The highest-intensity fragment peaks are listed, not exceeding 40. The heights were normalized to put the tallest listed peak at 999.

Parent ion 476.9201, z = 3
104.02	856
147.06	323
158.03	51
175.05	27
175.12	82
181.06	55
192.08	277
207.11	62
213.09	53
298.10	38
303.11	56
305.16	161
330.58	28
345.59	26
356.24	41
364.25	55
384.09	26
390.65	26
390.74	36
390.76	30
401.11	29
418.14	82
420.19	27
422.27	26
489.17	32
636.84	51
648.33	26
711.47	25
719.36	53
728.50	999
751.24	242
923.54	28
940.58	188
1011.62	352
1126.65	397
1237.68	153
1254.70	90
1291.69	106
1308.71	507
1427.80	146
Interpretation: C(pam)QDAPDPVK(tmt)R
P(correct): 99%
Modifications: propionamide on C1 and a TMT 6/10/11-plex tag on K9; Theoretical neutral mass: 1427.7394 Da; Precursor mass error: -0.6 ppm; Share of listed intensity explained: 49%; Bond coverage: 7 of 9; Species: Mus musculus; Precursor neutral mass: 1427.738 Da; Order not fixed by the main ion series: P7-K9
What each peak is:
104.02	856 = ?
147.06	323 = a1
158.03	51 = ?
175.05	27 = ?
175.12	82 = y1
181.06	55 = ?
192.08	277 = ?
207.11	62 = ?
213.09	53 = internal-PD
298.10	38 = ?
303.11	56 = b2
305.16	161 = ?
330.58	28 = ?
345.59	26 = ?
356.24	41 = y4-NH3(2+)
364.25	55 = ?
384.09	26 = ?
390.65	26 = ?
390.74	36 = ?
390.76	30 = ?
401.11	29 = b3-NH3
418.14	82 = b3
420.19	27 = ?
422.27	26 = y5(2+)
489.17	32 = ?
636.84	51 = ?
648.33	26 = ?
711.47	25 = y4-NH3
719.36	53 = ?
728.50	999 = y4
751.24	242 = ?
923.54	28 = ?
940.58	188 = y6
1011.62	352 = y7
1126.65	397 = y8
1237.68	153 = y9-NH3
1254.70	90 = y9
1291.69	106 = ?
1308.71	507 = ?
1427.80	146 = ?

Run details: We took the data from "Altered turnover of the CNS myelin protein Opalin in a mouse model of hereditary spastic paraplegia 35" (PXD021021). Biological source: Mus musculus. Cleaved with trypsin. Run on LTQ Orbitrap Velos. Where isotope peaks gave a fragment's charge, it was converted to its singly charged m/z.